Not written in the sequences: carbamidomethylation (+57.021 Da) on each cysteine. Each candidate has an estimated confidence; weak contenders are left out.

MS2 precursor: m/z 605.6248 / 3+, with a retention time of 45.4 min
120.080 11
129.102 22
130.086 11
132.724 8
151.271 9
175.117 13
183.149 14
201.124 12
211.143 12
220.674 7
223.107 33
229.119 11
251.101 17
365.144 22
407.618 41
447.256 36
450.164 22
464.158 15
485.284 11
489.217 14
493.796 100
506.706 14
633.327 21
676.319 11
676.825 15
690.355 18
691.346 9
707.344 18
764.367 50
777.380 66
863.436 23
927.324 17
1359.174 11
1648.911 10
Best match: SYNVPLMM(ox)VGGGGYTPR (confidence 50%); alternatively SYNVPLM(ox)MVGGGGYTPR (confidence 40%)
The fragments leave the site open.
Source protein: Histone deacetylase 1 (hda-1, O17695)
Protein's organism: Caenorhabditis elegans
Peaks accounted for (first sequence): 175.117 -> y1, 223.107 -> a2, 251.101 -> b2, 365.144 -> b3, 489.217 -> int PLMM(ox), 676.319 -> y13++, 676.825 -> y13++ isotope, 707.344 -> y7, 764.367 -> y8, 863.436 -> y9

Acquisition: Species: Caenorhabditis elegans. Conditions of this sample: material: embryos; treatment: heat stress (26 °C); extract: GFP-Trap immunoprecipitation. For digestion, trypsin was used. MS2 spectra: HCD, acquired on Orbitrap Exploris 480.